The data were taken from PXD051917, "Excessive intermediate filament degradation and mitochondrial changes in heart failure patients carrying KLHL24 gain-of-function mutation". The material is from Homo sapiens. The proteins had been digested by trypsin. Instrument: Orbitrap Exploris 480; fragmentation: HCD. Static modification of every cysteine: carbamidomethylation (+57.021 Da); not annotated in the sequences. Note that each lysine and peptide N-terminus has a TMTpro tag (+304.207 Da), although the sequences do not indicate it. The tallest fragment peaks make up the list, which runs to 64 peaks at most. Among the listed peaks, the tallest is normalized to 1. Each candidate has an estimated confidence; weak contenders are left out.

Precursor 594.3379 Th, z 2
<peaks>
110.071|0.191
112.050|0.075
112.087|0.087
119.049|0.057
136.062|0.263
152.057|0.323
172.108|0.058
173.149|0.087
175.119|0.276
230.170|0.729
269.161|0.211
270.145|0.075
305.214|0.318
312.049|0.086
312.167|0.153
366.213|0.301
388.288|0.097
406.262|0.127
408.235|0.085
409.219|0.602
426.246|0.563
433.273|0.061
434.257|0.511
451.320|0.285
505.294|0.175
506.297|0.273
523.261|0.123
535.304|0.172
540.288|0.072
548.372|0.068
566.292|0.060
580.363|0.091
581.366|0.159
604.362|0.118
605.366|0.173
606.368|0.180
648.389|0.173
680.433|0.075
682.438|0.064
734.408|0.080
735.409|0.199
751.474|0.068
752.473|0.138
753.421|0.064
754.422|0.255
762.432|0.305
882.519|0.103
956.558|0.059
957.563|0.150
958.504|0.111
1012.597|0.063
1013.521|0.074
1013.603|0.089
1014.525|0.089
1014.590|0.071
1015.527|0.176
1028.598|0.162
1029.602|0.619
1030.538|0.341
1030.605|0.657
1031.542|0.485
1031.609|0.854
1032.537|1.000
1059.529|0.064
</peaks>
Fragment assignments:
112.087  immonium R-NH3
175.119  y1
305.214  intact tag
312.167  y3-NH3
406.262  a1
408.235  y4-H2O
409.219  y4-NH3
426.246  y4
434.257  b1
523.261  y5-NH3
535.304  b2
540.288  y5
648.389  b3
754.422  y7
762.432  b4
Assignment: ETLNPPGR
Conf.: 99%
Formula: C45[13C]7H87N13[15N]2O16
Theoretical neutral mass: 1186.6631 Da
Explained intensity: 28%
Bonds covered: 5 of 7
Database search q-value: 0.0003
Protein match: Ribosomal oxygenase 1 (RIOX1, Q9H6W3)
Species: Homo sapiens
Precursor neutral mass: 1186.661 Da
Stretches of unproven order: P5-G7